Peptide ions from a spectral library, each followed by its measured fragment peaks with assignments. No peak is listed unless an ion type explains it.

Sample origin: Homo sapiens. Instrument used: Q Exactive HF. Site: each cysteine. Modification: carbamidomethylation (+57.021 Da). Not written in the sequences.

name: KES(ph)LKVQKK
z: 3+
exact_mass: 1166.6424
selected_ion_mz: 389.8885
mzs: [101.11,102.06,129.10,130.09,147.11,240.13,241.12,251.67,257.20,258.14,258.18,275.21,307.20,315.72,327.17,356.23,357.23,372.26,384.21,385.26,386.24,403.27,406.77,408.12,440.25,462.29,471.29,484.32,502.33,538.23,568.35,630.43,649.30,795.47]
intensities: [2,2,100,17,19,12,4,3,4,5,2,8,2,2,2,2,4,3,5,6,6,6,3,3,5,24,11,3,16,1,2,3,1,4]
annotation: ["a_1","immonium E","y_1-H2O","y_1-NH3","y_1","b_2-H2O","b_2-NH3","y_4²⁺","y_2-H2O","b_2","y_2-NH3","y_2","y_5-NH3²⁺","y_5²⁺","b_3-H3PO4","int. KVQ","parent-H3PO4³⁺","y_6²⁺","parent-NH3³⁺","y_3-H2O","y_3-NH3","y_3","y_7-H3PO4²⁺","b_3-NH3","b_4-H3PO4","b_8-H3PO4²⁺","y_8-H3PO4²⁺","y_4-H2O","y_4","b_4","b_5-H3PO4","y_5","b_5-NH3","b_7-H3PO4"]
Match confidence: very high

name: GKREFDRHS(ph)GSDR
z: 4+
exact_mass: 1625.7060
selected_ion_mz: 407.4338
mzs: [110.07,112.09,120.08,157.11,158.09,169.10,175.12,252.11,290.15,291.15,320.64,342.85,377.18,382.94,383.19,398.69,434.20,445.24,456.21,471.26,503.22,513.77,514.27,548.25,640.28,733.36]
intensities: [33,14,10,6,6,6,47,8,12,5,11,6,14,100,57,16,14,14,13,5,27,5,5,5,5,8]
annotation: ["immonium H","immonium R-NH3","immonium F","y_1-H2O","y_1-NH3","b_2-NH3","y_1","y_5-H3PO4²⁺","y_2","y_2 M+1","y_6-H3PO4²⁺","b_8³⁺","y_3","parent-H3PO4⁴⁺","parent-H3PO4⁴⁺ M+1","y_7-H3PO4²⁺","y_4","b_7²⁺","y_8-H3PO4²⁺","b_4","y_5-H3PO4","b_8²⁺","b_8²⁺ M+1","int. REFD","y_6-H3PO4","b_6"]
Match confidence: very high